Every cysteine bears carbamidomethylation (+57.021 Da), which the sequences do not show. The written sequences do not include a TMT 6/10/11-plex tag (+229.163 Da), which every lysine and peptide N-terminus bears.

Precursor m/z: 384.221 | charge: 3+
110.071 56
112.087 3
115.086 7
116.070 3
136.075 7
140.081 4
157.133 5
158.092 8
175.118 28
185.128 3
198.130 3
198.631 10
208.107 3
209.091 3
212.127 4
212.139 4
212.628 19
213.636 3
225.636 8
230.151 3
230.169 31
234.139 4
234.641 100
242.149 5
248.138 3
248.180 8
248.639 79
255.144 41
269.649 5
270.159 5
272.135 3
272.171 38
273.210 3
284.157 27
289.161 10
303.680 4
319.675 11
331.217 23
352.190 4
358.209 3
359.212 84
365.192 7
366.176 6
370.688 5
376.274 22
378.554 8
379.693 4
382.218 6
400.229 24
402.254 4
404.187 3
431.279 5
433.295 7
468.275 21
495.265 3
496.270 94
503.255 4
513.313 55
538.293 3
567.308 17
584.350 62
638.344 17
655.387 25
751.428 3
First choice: EHAALQPR
Confidence: high
Mods: only the fixed ones
Cleavages seen: 7 of 7
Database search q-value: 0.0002
Protein: Aconitate hydratase, mitochondrial (CTHT_0062780, G0SE79)
Location: 697-704
Species: Chaetomium thermophilum
Measured neutral mass: 1149.641 Da
Fragment matches:
| m/z | ion |
|---|---|
| 496.270 | b2 |
| 359.212 | b1 |
| 248.639 | b2++ |
| 584.350 | y5 |
| 110.071 | H immonium |
| 513.313 | y4 |
| 255.144 | y2-NH3 |
| 272.171 | y2 |
| 230.169 | cleaved tag |
| 175.118 | y1 |
| 284.157 | b3++ |
| 655.387 | y6 |
| 400.229 | y3 |
| 331.217 | a1 |
| 468.275 | a2 |
| 638.344 | b4 |
| 567.308 | b3 |
| 319.675 | b4++ |
| 158.092 | y1-NH3 |
| 382.218 | y3-H2O |
| 242.149 | internal-LQ |
| 157.133 | internal-AL-CO |
| 112.087 | R-NH3 immonium |
| 185.128 | internal-AL |
| 751.428 | b5 |

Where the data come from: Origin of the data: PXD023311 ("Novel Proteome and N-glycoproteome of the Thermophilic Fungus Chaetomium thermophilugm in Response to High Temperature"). organism=Thermochaetoides thermophila. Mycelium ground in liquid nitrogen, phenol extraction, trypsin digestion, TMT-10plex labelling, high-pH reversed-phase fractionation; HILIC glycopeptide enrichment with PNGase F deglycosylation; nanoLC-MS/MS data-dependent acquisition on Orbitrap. Experimental condition: strain: CGMCC 3.17990; material: mycelium; medium: CCM medium; time: 3 days growth; temperature: 30, 50 and 55 °C mixed in one TMT set; fraction: 14. Digestion enzyme: trypsin. Acquired on Q Exactive Plus with HCD.